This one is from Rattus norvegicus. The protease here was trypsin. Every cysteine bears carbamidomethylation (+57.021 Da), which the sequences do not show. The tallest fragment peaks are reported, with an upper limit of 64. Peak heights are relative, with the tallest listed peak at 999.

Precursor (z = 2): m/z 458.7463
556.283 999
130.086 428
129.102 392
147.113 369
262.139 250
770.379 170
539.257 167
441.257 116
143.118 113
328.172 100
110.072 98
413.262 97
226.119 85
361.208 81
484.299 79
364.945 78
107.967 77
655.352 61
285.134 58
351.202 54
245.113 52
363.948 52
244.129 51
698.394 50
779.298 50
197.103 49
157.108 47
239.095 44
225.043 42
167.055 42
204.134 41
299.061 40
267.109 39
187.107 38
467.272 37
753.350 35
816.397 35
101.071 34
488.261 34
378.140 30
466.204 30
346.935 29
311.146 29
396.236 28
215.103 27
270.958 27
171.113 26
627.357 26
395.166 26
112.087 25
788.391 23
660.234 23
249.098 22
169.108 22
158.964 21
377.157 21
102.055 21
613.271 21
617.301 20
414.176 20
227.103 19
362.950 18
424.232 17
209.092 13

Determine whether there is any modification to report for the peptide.
No.

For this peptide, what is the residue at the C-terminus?
It is lysine (K).

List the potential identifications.
  RGNLDVDK (0.99)

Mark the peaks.
mz,ion
556.283,b5
130.086,y1-NH3
129.102,y1-H2O
147.113,y1
262.139,y2
770.379,b7
539.257,b5-NH3
441.257,b4
328.172,b3
413.262,a4
361.208,y3
655.352,b6
245.113,y2-NH3
244.129,y2-H2O
197.103,b2-NH3
187.107,internal DV-CO
753.350,b7-NH3
311.146,b3-NH3
215.103,internal DV
627.357,a6
112.087,Imm-R-NH3
424.232,b4-NH3

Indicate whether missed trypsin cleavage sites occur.
missed=1; after R1.

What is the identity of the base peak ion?
The peak at m/z 556.283 comes from b5, that is, the first 5 residues (RGNLD), charge 1+.

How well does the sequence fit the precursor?
The mass error is +0.7 ppm, as the calculated m/z is 458.7460.